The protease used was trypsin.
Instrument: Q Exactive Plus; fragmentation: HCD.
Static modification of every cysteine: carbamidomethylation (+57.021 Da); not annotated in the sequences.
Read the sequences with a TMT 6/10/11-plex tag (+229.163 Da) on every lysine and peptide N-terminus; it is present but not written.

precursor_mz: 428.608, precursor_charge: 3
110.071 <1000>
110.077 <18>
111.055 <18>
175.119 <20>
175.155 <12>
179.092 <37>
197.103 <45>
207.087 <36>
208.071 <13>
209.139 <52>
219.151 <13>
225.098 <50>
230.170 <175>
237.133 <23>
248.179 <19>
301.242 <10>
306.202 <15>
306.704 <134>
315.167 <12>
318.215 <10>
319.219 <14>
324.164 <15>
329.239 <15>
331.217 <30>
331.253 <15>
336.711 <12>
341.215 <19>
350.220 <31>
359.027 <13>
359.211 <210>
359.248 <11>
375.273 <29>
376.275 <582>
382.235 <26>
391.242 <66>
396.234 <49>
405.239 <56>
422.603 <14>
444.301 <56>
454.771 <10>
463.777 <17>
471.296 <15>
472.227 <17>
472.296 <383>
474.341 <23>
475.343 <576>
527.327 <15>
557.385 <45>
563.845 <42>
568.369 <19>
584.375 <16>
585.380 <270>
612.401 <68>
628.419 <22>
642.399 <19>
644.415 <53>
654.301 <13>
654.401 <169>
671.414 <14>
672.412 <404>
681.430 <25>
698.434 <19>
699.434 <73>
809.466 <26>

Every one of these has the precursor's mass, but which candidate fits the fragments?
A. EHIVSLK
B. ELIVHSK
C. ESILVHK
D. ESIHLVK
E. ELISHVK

E = ELISHVK.

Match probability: 99%
Peak assignments: H immonium = 110.071, int SH-CO = 197.103, int SH-H2O = 207.087, int HV-CO = 209.139, int SH = 225.098, whole tag = 230.170, int HV = 237.133, y3++ = 306.704, int SHV = 324.164, a1 = 331.217, y4-H2O++ = 341.215, y4++ = 350.220, b1 = 359.211, y1-NH3 = 359.248, y1 = 376.275, b5-H2O++ = 396.234, b5++ = 405.239, prec-H2O+++ = 422.603, a2 = 444.301, b6++ = 454.771, b2 = 472.296, y2 = 475.343, a3 = 557.385, b3 = 585.380, y3 = 612.401, a4 = 644.415, b4-H2O = 654.401, b4 = 672.412, y4 = 699.434, b5 = 809.466